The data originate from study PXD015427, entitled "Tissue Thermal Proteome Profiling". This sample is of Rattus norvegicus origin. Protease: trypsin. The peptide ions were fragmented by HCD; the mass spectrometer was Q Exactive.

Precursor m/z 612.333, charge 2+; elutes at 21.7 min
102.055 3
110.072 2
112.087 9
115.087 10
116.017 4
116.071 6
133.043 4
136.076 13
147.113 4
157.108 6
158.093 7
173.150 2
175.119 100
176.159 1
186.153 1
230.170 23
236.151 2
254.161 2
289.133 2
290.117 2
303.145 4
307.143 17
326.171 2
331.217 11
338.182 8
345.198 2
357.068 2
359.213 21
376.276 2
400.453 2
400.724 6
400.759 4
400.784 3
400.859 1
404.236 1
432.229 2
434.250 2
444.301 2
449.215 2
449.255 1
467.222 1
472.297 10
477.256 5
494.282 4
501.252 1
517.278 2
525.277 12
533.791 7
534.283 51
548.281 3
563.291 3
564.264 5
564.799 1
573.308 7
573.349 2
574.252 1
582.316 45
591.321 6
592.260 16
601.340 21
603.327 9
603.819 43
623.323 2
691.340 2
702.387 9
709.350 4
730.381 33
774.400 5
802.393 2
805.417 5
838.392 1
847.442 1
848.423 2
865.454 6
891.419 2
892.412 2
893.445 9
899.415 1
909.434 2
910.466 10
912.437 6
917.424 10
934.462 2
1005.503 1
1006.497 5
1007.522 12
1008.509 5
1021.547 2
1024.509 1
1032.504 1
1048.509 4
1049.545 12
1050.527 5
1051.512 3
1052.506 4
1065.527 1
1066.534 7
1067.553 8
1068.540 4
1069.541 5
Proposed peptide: [+229.1629]-ELEEYRR (0.95)
Explained intensity: 51%
Bond coverage: 6 of 6
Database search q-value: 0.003
Taxon: Rattus norvegicus
Observed mass: 1222.651 Da
Residues whose order the peaks leave open: none
Marked peaks:
m/z 175.12: y1
m/z 603.82: parent-NH3++
m/z 730.38: b4
m/z 230.17: whole tag
m/z 359.21: b1
m/z 601.34: b3
m/z 136.08: Y immonium
m/z 1049.55: b6
m/z 525.28: b6++
m/z 331.22: y2
m/z 472.30: b2
m/z 702.39: a4
m/z 603.33: parent-H2O++
m/z 893.45: b5
m/z 112.09: R-NH3 immonium
m/z 158.09: y1-NH3
m/z 865.45: y6
m/z 157.11: y1-H2O
m/z 477.26: y3-NH3
m/z 494.28: y3
m/z 102.06: E immonium
m/z 848.42: y6-NH3
m/z 623.32: y4
m/z 573.35: a3
m/z 444.30: a2
m/z 1021.55: a6
m/z 449.22: internal EYR
m/z 847.44: y6-H2O